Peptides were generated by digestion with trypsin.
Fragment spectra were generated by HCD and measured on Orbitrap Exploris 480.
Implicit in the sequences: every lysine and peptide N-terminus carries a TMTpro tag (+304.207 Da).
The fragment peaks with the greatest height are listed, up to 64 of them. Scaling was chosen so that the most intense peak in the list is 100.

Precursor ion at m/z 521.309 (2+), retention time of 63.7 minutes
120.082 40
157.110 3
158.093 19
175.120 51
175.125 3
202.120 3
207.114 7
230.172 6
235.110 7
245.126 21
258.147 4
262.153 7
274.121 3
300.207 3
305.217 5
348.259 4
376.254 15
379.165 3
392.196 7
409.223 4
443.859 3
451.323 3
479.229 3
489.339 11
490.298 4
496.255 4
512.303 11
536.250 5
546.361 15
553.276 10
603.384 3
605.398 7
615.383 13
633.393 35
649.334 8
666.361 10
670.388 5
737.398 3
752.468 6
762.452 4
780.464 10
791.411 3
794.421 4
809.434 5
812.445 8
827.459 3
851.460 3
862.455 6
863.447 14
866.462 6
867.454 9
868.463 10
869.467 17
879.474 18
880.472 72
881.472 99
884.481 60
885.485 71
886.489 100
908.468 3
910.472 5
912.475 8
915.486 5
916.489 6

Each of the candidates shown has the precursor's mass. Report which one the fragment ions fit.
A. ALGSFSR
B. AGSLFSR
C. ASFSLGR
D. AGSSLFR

Pick A, ALGSFSR. Matching b and y ions: 11 for A, 7 for B, 3 for C and 3 for D.

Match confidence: high
Annotation:
| m/z | ion |
|---|---|
| 120.08 | immonium F |
| 157.11 | y1-H2O |
| 158.09 | y1-NH3 |
| 175.12 | y1 |
| 245.13 | y2-NH3 |
| 258.15 | int(LGS) |
| 262.15 | y2 |
| 305.22 | tag ion |
| 348.26 | a1 |
| 376.25 | b1 |
| 379.17 | int(GSFS) |
| 392.20 | y3-NH3 |
| 409.22 | y3 |
| 479.23 | y4-NH3 |
| 489.34 | b2 |
| 496.26 | y4 |
| 512.30 | p-H2O^2 |
| 536.25 | y5-NH3 |
| 546.36 | b3 |
| 553.28 | y5 |
| 605.40 | a4 |
| 615.38 | b4-H2O |
| 633.39 | b4 |
| 649.33 | y6-NH3 |
| 666.36 | y6 |
| 752.47 | a5 |
| 762.45 | b5-H2O |
| 780.46 | b5 |